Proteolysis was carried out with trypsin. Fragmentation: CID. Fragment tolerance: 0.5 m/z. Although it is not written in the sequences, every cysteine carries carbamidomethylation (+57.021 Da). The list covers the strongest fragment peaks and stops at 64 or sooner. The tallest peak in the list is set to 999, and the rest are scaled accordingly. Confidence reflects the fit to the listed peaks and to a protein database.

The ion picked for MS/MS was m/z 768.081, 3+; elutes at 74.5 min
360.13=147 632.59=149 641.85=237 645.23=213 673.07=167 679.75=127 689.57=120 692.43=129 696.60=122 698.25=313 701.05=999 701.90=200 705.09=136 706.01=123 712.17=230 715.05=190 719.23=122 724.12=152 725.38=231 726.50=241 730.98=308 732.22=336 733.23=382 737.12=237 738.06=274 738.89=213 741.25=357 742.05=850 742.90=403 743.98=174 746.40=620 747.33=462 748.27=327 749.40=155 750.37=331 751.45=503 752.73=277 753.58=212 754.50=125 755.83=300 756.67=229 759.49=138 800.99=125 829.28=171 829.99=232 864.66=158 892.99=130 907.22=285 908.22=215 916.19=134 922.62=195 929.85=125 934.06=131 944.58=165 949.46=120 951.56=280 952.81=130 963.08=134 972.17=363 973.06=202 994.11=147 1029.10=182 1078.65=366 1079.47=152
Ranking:
#1 RVTILVDGGELELFDGEVNVK, very strong, 99%
Modifications: none | Chemical formula: C102H168N26O34 | Explained intensity: 14% | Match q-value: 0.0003 | Observed mass: 2301.221 Da | Stretches of unproven order: R1-G9, E10-E12, F14-D15, G16-E17
Fragment matches: 360.13 -> y3, 645.23 -> y6, 696.60 -> y12++, 641.85 -> b12++, 698.25 -> b13++, 922.62 -> b17++, 972.17 -> b18++, 1029.10 -> b19++, 1078.65 -> b20++